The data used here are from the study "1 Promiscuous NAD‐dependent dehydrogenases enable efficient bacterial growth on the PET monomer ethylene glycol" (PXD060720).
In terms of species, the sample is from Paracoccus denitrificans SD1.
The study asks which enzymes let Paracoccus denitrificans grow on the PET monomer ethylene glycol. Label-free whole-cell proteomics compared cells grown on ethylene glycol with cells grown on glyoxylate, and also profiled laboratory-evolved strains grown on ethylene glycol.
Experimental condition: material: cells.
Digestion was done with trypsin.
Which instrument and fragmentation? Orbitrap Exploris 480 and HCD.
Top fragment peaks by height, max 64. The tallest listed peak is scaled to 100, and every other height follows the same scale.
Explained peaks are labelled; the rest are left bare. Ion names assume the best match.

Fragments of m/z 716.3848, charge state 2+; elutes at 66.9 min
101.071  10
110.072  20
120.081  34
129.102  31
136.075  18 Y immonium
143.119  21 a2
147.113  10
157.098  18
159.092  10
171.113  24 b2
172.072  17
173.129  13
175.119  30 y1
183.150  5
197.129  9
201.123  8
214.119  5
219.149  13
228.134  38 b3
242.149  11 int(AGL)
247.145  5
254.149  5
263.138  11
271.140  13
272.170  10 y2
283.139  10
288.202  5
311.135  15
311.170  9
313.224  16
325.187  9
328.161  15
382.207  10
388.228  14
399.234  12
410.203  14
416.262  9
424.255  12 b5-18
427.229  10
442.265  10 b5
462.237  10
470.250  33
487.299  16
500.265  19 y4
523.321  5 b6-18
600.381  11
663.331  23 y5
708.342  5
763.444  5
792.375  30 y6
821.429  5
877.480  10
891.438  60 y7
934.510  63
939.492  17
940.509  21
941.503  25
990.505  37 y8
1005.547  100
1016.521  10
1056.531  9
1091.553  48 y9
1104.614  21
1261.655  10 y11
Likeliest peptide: VAGLTVVEYPMPR
Est. probability: 99%
Could also be: -
Monoisotopic mass: 1430.7592 Da
Backbone bonds with an ion: 10 of 12
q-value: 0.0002
Protein: Oxidoreductase alpha (Molybdopterin) subunit (Pden_4009, A1B981)
Protein's organism: Paracoccus denitrificans
Measured neutral mass: 1430.755 Da